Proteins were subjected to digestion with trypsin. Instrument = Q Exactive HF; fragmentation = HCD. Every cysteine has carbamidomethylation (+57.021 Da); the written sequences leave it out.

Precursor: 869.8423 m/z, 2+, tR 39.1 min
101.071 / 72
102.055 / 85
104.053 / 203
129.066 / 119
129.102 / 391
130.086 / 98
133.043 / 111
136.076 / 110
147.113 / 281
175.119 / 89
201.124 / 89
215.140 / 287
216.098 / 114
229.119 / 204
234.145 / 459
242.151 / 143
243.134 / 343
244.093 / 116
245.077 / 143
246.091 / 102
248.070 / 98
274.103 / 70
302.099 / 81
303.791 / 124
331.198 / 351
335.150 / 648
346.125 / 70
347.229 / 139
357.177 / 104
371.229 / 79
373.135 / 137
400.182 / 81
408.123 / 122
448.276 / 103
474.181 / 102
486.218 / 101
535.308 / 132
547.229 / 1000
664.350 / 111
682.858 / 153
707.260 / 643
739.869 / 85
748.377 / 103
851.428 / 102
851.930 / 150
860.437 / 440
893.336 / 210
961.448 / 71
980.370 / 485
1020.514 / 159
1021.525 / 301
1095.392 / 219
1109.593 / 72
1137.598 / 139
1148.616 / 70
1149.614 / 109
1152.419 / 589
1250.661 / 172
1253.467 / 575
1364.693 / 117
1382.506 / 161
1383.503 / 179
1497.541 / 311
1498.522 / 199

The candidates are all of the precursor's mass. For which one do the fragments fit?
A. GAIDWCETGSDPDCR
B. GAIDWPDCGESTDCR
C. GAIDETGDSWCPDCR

C, namely GAIDETGDSWCPDCR.

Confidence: 0.99
What each peak is: 175.119 y(1); 335.150 y(2); 547.229 y(4); 707.260 y(5); 893.336 y(6); 980.370 y(7); 1095.392 y(8); 1152.419 y(9); 1253.467 y(10); 1382.506 y(11); 1497.541 y(12); 129.066 b(2); 242.151 b(3); 357.177 b(4); 486.218 b(5); 101.071 a(2); 201.124 internal ID-CO; 229.119 internal ID; 245.077 internal DE; 274.103 internal TGD; 346.125 internal DET; 102.055 immonium E; 133.043 immonium C(cam); 1383.503 y(11) iso1